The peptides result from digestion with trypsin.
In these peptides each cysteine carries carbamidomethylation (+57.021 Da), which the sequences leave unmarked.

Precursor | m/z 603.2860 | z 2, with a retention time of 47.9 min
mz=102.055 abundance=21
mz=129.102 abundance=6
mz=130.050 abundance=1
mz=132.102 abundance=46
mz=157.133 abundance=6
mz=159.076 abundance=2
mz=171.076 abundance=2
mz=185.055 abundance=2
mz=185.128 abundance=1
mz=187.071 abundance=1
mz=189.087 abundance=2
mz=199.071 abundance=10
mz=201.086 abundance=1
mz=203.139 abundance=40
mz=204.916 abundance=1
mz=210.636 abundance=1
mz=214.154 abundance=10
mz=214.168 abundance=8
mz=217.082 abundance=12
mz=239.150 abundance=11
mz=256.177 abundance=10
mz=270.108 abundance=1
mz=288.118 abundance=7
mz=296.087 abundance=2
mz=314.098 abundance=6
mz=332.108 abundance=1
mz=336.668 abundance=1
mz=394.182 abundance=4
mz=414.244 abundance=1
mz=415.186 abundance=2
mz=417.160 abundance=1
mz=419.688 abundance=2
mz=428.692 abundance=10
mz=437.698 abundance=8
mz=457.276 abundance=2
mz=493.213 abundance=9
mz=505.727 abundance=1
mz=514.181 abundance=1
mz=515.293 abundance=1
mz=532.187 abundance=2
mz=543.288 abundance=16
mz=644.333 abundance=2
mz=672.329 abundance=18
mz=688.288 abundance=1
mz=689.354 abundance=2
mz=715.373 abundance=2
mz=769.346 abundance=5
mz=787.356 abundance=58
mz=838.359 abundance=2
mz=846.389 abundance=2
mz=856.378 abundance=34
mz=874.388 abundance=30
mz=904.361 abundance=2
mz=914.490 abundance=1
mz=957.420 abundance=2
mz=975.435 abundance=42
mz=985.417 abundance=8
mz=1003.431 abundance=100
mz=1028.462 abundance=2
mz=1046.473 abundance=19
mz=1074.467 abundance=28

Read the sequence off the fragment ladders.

Converting the precursor at m/z 603.2860 (2+) to neutral mass gives 1204.557 Da.

b ions: N-terminus first, starting mass one proton (1.007):
b2 256.177: +255.170 = possibly R + V (order not shown)
b4 414.244: +158.067 = possibly A + S, or G + T (order not shown)
b5 543.288: +129.044 = E
b6 672.329: +129.041 = E
b7 787.356: +115.027 = D
b8 874.388: +87.032 = S
b9 1003.431: +129.043 = E
b10 1074.467: +71.036 = A
MH+ less water exceeds the last b ion by 113.09, corresponding to L/I

What the steps support is <gap 255.170><gap 158.067>EEDSEAL; they leave the rest open. Any L could be I.

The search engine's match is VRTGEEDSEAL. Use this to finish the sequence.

VR accounts for the 255.170 gap (calc. 255.170).
TG accounts for the 158.067 gap (calc. 158.069).
The peptide's calculated mass is 1204.557 Da.

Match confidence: very high, 99%
Peak labels: b9 at 1003.431 | b7 at 787.356 | y1 at 132.102 | a9 at 975.435 | y2 at 203.139 | b8-H2O at 856.378 | b8 at 874.388 | b10 at 1074.467 | imm(E) at 102.055 | a10 at 1046.473 | b6 at 672.329 | b5 at 543.288 | internal SE at 217.082 | b2-NH3 at 239.150 | b8-H2O^2 at 428.692 | b2 at 256.177 | internal SE-H2O at 199.071 | b9-H2O^2 at 493.213 | b9-H2O at 985.417 | b8^2 at 437.698 | internal TGE at 288.118 | internal EDS-H2O at 314.098 | b7-H2O at 769.346 | b7^2 at 394.182 | internal SE-CO at 189.087 | a8 at 846.389 | a6 at 644.333 | internal TG at 159.076 | internal EA at 201.086 | internal TGEE at 417.160 | a5 at 515.293 | y2-H2O at 185.128 | b4 at 414.244 | internal GE at 187.071 | internal EDS at 332.108 | b6^2 at 336.668 | internal TGE-H2O at 270.108